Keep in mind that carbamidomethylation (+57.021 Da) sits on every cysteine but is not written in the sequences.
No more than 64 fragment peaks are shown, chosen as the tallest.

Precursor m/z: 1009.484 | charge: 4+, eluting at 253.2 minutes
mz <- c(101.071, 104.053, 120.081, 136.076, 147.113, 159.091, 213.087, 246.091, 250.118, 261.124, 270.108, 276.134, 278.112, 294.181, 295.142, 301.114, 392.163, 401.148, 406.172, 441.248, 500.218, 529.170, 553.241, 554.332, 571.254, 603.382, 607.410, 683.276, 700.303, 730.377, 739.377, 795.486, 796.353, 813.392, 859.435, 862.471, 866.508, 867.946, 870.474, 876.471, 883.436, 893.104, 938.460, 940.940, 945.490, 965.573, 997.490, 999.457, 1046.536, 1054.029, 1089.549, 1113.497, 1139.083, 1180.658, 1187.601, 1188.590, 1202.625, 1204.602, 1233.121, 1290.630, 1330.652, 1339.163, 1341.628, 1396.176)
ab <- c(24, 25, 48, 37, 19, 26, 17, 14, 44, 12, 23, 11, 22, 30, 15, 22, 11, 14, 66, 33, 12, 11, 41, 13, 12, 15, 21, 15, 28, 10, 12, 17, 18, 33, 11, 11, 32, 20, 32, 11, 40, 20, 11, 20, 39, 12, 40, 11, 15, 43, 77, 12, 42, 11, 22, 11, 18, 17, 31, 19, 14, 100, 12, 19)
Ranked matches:
1) NYQFFIGENMNPDGMVALLDYREDGVTPYMIFFK | 90%
Calculated mass: 4033.8729 Da; Protein: Translationally-controlled tumor protein (TPT1, P13693); Residues: 131-164; Measured neutral mass: 4033.907 Da
Matched peaks: 1339.163: y23^2 | 1089.549: y18^2 | 406.172: b3 | 120.081: Imm-F | 250.118: a2 | 1054.029: y17^2 | 1139.083: y19^2 | 553.241: b4 | 883.436: y14^2 | 997.490: y16^2 | 945.490: y7 | 136.076: Imm-Y | 813.392: b6 | 441.248: y3 | 1233.121: y21^2 | 294.181: y2 | 700.303: b5 | 104.053: Imm-M | 101.071: Imm-Q | 270.108: int(PDG) | 301.114: int(GEN) | 278.112: b2 | 893.104: y23^3 | 940.940: y15^2 | 147.113: y1 | 1290.630: y22^2 | 1396.176: y24^2 | 1202.625: y10 | 1204.602: y20^2 | 213.087: int(PD) | 1046.536: y8 | 683.276: b5-NH3 | 295.142: int(FF) | 246.091: int(NM) | 401.148: int(PDGM) | 1330.652: y23-NH3^2 | 554.332: y4 | 571.254: int(PDGMVA) | 1113.497: b9 | 500.218: int(PDGMV) | 261.124: int(PY) | 392.163: int(PYM) | 999.457: b8 | 276.134: int(QF)

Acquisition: organism=Homo sapiens. Conditions of this sample: strain: HCT116; material: cells; medium: SILAC RPMI 1640 with dialysed fetal bovine serum; method: triple SILAC, Q Exactive DDA Top12 proteome. The proteins underwent trypsin digestion. Which fragmentation method? HCD.